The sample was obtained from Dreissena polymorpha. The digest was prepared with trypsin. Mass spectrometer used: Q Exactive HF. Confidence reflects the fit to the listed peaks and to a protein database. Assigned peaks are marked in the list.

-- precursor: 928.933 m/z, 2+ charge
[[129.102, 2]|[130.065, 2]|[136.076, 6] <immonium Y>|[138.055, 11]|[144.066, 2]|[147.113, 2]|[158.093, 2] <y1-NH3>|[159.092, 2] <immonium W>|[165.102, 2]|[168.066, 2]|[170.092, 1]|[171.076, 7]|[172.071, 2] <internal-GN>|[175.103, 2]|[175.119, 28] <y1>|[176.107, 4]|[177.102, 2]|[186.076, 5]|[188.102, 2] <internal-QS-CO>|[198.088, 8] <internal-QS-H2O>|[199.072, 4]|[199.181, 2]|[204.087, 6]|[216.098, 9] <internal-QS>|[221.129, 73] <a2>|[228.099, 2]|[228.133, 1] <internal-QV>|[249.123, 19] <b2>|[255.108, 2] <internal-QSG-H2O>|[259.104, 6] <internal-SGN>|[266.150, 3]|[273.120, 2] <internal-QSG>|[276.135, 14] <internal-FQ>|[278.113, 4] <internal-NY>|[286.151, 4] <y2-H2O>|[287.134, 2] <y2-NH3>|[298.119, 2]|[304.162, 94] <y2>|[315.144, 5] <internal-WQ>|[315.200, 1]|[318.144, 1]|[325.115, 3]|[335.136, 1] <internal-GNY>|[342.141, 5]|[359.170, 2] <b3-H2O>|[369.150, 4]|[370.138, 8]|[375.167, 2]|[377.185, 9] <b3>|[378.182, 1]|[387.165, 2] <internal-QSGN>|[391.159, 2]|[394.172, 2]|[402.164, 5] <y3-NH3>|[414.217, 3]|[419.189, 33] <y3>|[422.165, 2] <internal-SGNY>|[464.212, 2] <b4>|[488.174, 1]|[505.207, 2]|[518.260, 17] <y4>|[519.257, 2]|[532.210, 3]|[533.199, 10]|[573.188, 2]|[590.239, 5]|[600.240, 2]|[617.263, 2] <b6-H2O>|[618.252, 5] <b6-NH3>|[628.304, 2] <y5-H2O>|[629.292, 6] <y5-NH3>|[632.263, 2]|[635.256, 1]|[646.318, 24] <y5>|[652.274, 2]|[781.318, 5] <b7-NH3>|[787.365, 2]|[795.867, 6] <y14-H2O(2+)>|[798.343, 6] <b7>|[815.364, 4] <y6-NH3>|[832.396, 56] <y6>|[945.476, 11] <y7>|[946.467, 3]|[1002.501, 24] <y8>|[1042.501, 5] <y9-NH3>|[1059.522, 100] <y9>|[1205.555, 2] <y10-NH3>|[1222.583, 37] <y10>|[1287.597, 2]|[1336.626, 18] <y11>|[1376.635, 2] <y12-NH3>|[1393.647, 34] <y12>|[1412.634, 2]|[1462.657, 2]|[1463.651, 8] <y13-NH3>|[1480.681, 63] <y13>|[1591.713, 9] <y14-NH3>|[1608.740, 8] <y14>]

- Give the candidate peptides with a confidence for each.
  * TFQSGNYGGIWQVDER (99%)

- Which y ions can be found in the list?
  y1, y2, y3, y4, y5, y6, y7, y8, y9, y10, y11, y12, y13 and y14.

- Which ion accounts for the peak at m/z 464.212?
  Peak at m/z 464.212, assigned b4: the first 4 residues (TFQS), charge 1+.

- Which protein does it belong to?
  Uncharacterized protein (DPMN_163179, A0A9D4ERL0), residues 74 to 89.